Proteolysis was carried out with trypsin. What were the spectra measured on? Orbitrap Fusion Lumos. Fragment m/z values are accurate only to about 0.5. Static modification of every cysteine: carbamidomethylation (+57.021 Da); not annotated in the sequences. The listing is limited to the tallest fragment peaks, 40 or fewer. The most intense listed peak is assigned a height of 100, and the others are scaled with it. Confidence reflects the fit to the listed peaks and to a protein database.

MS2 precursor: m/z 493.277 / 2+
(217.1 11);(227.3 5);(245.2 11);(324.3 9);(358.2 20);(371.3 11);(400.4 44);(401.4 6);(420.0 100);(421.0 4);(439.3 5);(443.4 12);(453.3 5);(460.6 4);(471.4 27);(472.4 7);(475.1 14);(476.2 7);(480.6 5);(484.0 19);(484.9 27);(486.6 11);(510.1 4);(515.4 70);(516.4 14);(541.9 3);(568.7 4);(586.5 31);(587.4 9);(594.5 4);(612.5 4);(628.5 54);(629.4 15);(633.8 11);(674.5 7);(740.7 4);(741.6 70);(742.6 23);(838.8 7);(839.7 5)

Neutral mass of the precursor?
984.539 Da. Working: subtract the proton mass 1.00728 from the m/z, then multiply by 2.

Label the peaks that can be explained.
217.1 a2
227.3 b2-H2O
245.2 b2
358.2 b3
371.3 y7^2
400.4 y4
401.4 y4 iso1
420.0 y8^2
443.4 a4
453.3 b4-H2O
471.4 b4
472.4 b4 iso1
515.4 y5
516.4 y5 iso1
586.5 b5
587.4 b5 iso1
628.5 y6
629.4 y6 iso1
741.6 y7
742.6 y7 iso1

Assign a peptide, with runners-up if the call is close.
1) FPLIDGPAR - 99%

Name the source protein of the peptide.
indole-3-glycerol-phosphate synthase (SELMODRAFT_451470, D8RBZ3), residues 77 to 85.